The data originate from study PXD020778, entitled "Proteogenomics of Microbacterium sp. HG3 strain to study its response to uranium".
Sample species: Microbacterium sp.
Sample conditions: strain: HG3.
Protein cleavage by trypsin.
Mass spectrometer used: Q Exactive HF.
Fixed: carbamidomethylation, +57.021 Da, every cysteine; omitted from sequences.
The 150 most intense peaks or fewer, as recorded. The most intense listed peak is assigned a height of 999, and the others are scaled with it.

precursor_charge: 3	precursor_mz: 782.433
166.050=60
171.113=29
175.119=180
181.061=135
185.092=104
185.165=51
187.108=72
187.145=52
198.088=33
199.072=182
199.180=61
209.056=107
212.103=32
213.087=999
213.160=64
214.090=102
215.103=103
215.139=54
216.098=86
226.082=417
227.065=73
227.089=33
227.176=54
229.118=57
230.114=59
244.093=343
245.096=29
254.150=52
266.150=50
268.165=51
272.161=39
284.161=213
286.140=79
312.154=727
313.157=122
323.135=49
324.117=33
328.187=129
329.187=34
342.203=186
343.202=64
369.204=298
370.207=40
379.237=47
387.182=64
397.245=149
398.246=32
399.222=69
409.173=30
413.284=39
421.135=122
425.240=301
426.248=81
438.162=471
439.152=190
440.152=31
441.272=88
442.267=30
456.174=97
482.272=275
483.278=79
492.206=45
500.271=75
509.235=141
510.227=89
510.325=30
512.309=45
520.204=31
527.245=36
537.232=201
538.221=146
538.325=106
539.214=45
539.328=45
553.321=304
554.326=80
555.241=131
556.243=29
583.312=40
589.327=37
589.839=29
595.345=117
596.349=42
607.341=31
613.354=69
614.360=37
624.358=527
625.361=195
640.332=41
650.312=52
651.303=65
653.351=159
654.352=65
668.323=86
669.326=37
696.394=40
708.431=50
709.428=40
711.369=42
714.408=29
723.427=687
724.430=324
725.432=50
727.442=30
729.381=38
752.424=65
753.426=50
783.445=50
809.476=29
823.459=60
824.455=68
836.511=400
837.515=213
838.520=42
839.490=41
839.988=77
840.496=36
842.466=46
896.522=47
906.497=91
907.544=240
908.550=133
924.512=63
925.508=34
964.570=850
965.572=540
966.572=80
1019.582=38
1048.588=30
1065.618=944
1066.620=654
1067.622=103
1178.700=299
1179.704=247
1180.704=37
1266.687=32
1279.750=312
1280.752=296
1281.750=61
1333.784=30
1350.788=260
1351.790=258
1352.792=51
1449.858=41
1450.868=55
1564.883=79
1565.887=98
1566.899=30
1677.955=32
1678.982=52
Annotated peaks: 171.113 int(VA) | 175.119 y1 | 185.092 int(PD-CO) | 185.165 int(VI-CO) | 187.108 int(DV-CO) | 187.145 int(TL-CO) | 199.180 int(II-CO) | 212.103 int(NP) | 213.087 int(PD) | 213.160 int(VI) | 214.090 int(PD) 13C | 215.103 int(DV) | 215.139 int(TL) | 216.098 a2 | 226.082 b2-H2O | 227.065 b2-NH3 | 227.176 int(II) | 229.118 int(ID) | 230.114 int(TGA) | 244.093 b2 | 245.096 b2 13C | 254.150 int(VAT-H2O) | 272.161 int(VAT) | 286.140 int(DVA) | 312.154 int(PDV) | 313.157 int(PDV) 13C | 323.135 b3-H2O | 324.117 b3-NH3 | 328.187 int(DVI) | 329.187 int(DVI) 13C | 342.203 int(IID) | 369.204 y3 | 370.207 y3 13C | 399.222 int(IDVA) | 425.240 int(PDVI) | 438.162 b4-H2O | 441.272 int(DVII) | 456.174 b4 | 527.245 a5 | 537.232 b5-H2O | 538.325 int(PDVII) | 539.328 int(PDVII) 13C | 553.321 y5 | 554.326 y5 13C | 555.241 b5 | 556.243 b5 13C | 624.358 y6 | 625.361 y6 13C | 640.332 a6 | 650.312 b6-H2O | 651.303 b6-NH3 | 653.351 int(PDVIID) | 654.352 int(PDVIID) 13C | 668.323 b6 | 669.326 b6 13C | 723.427 y7 | 724.430 y7 13C | 725.432 y7 13C2 | 836.511 y8 | 837.515 y8 13C | 838.520 y8 13C2 | 839.490 y17++ | 839.988 y17++ 13C | 840.496 y17++ 13C2 | 907.544 y9 | 908.550 y9 13C | 964.570 y10 | 965.572 y10 13C | 966.572 y10 13C2 | 1048.588 y11-NH3 | 1065.618 y11 | 1066.620 y11 13C | 1067.622 y11 13C2 | 1178.700 y12 | 1179.704 y12 13C | 1180.704 y12 13C2 | 1279.750 y13 | 1280.752 y13 13C | 1281.750 y13 13C2 | 1350.788 y14 | 1351.790 y14 13C | 1352.792 y14 13C2 | 1449.858 y15 | 1450.868 y15 13C | 1564.883 y16 | 1565.887 y16 13C | 1566.899 y16 13C2 | 1677.955 y17
Best candidate: ENPDVIIDVATLTGAIVAALGHR (confident)
PTMs: none
Intensity explained: 79%
Measured neutral mass: 2344.277 Da
Order taken from the database: E1-N2, P3-D4, A19-L20, G21-H22